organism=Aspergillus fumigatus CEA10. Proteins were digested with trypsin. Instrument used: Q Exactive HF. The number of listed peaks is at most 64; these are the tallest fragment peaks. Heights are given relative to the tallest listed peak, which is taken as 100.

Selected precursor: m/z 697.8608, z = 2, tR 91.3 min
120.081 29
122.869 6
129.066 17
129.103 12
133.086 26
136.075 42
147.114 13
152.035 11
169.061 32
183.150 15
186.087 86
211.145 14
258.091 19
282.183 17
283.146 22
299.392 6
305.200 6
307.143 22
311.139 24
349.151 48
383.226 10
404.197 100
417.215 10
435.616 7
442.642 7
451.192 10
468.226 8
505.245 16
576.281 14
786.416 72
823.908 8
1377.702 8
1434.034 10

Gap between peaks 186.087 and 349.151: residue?
That is a gap of 163.064, so it matches tyrosine (Y) (residue mass 163.063).

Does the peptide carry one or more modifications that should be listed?
Yes, the peptide is modified: carbamidomethylation on C11.

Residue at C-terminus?
Lysine (K)

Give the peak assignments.
- 404.197: y3
- 186.087: b2
- 786.416: y7
- 349.151: b3
- 136.075: imm. Y
- 169.061: b2-NH3
- 120.081: imm. F
- 311.139: int. YF
- 307.143: y2
- 283.146: int. YF-CO
- 258.091: int. PC[Carbamidomethyl]
- 282.183: int. PIA
- 505.245: y4
- 183.150: int. IP-CO
- 576.281: y5
- 211.145: int. IP
- 147.114: y1
- 129.103: y1-H2O
- 383.226: int. PIAT

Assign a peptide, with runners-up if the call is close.
* GQYFIPIATPC[Carbamidomethyl]K (99%)